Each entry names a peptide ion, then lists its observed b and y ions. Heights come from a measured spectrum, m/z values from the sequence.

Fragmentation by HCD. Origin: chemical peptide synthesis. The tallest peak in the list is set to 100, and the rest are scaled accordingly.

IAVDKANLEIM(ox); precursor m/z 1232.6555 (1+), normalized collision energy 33
BEGIN PEAKS
* [598.356]=100 = b6
* [712.399]=70 = b7
* [825.483]=54 = b8
* [185.128]=53 = b2
* [954.525]=50 = b9
* [399.224]=42 = b4
* [527.319]=34 = b5
* [1067.609]=29 = b10
* [279.137]=23 = y2
* [284.197]=18 = b3
* [166.053]=13 = y1
* [834.439]=12 = y7
* [949.466]=7 = y8
* [521.264]=5 = y4
* [635.307]=4 = y5
* [1048.534]=4 = y9
* [706.344]=3 = y6
END PEAKS

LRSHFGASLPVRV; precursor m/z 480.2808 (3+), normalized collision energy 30
BEGIN PEAKS
* [470.309]=100 = y4
* [494.283]=62 = b4
* [349.690]=47 = b6++
* [428.725]=43 = b8++
* [385.209]=36 = b7++
* [798.483]=33 = y8
* [670.425]=31 = y6
* [235.658]=19 = y4++
* [321.180]=15 = b5++
* [741.462]=14 = y7
* [583.393]=13 = y5
* [247.645]=10 = b4++
* [856.442]=7 = b8
* [485.267]=6 = b9++
* [769.410]=5 = b7
* [373.256]=4 = y3
* [698.373]=4 = b6
* [274.187]=3 = y2
* [641.352]=3 = b5
* [945.552]=3 = y9
* [969.526]=3 = b9
* [118.086]=2 = y1
* [270.192]=1 = b2
* [292.200]=1 = y5++
END PEAKS

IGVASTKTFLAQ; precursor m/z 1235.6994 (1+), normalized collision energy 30
BEGIN PEAKS
* [1018.593]=100 = b10
* [905.509]=90 = b9
* [758.441]=85 = b8
* [1089.630]=72 = b11
* [657.393]=50 = b7
* [707.409]=35 = y6
* [341.218]=22 = b4
* [270.181]=18 = b3
* [529.298]=14 = b6
* [895.488]=14 = y8
* [428.250]=12 = b5
* [966.525]=11 = y9
END PEAKS